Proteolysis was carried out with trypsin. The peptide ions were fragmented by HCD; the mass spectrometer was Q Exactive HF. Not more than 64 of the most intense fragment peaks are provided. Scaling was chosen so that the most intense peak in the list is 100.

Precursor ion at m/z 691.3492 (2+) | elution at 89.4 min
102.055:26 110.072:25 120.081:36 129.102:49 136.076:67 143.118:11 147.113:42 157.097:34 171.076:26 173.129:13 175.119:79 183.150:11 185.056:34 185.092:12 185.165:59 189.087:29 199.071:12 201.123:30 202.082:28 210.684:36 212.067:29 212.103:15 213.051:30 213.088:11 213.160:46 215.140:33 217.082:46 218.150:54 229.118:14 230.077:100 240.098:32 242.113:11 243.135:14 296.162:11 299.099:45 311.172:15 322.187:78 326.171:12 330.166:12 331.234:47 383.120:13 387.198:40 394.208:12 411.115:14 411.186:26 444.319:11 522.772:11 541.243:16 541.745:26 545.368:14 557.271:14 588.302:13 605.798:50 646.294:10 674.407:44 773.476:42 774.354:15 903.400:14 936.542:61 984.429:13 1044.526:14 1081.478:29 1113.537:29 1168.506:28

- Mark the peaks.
  102.055 imm E | 129.102 y1-H2O | 136.076 imm Y | 147.113 y1 | 201.123 y2-NH3 | 202.082 a2 | 212.067 b2-H2O | 213.051 b2-NH3 | 218.150 y2 | 230.077 b2 | 299.099 b3-H2O | 330.166 internal VET | 331.234 y3 | 444.319 y4 | 545.368 y5 | 674.407 y6 | 773.476 y7 | 936.542 y8

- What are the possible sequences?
  DNSEYVETIIAK, probability 99%

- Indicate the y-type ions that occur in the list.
  y1, y2, y3, y4, y5, y6, y7 and y8.

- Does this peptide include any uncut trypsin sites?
  No missed cleavages.

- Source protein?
  26S proteasome non-ATPase regulatory subunit 1 (PSMD1, Q99460), residues 92 to 103.